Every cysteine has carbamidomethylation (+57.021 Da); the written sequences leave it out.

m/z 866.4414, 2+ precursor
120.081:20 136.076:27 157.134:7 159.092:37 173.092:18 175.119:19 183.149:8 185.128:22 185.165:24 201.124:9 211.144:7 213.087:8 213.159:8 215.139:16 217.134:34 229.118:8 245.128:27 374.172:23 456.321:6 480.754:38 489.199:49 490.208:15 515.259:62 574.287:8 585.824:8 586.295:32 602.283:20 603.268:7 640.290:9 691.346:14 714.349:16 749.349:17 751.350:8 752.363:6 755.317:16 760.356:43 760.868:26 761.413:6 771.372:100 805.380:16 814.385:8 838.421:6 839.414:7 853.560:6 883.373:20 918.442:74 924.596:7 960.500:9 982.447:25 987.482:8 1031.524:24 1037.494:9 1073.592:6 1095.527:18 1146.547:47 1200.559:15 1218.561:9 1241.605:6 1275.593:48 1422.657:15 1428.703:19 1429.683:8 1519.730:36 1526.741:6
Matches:
#1 LVPFEDLFGQAPGGER (confidence 99%)
Chemical formula: C79H118N20O24
Calculated mass: 1730.8628 Da
Matched intensity: 61%
Backbone bonds with an ion: 12 of 15
From protein: Evolutionarily conserved signaling intermediate in Toll pathway, mitochondrial (ECSIT, Q9BQ95)
Taxon: Homo sapiens
Fragment ions:
- 120.081: imm. F
- 175.119: y1
- 185.165: a2
- 201.124: int(DL-CO)
- 213.159: b2
- 217.134: int(PF-CO)
- 229.118: int(DL)
- 245.128: int(PF)
- 374.172: int(PFE)
- 489.199: int(PFED)
- 515.259: y5
- 586.295: y6
- 602.283: int(PFEDL)
- 714.349: y7
- 749.349: int(PFEDLF)
- 751.350: y14-H2O^2
- 760.356: y14^2
- 771.372: y8
- 918.442: y9
- 1031.524: y10
- 1146.547: y11
- 1275.593: y12
- 1422.657: y13
- 1428.703: b14
- 1519.730: y14

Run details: The sample material stems from Homo sapiens. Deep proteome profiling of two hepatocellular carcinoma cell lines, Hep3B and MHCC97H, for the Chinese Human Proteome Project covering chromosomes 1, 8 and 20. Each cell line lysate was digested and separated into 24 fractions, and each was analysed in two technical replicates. Sample conditions: run type: fraction series; strain: Hep3B; material: cells; health: hepatocellular carcinoma; method: Q Exactive, data-dependent LC-MS/MS; fraction: fraction 14. The fragments were produced by HCD.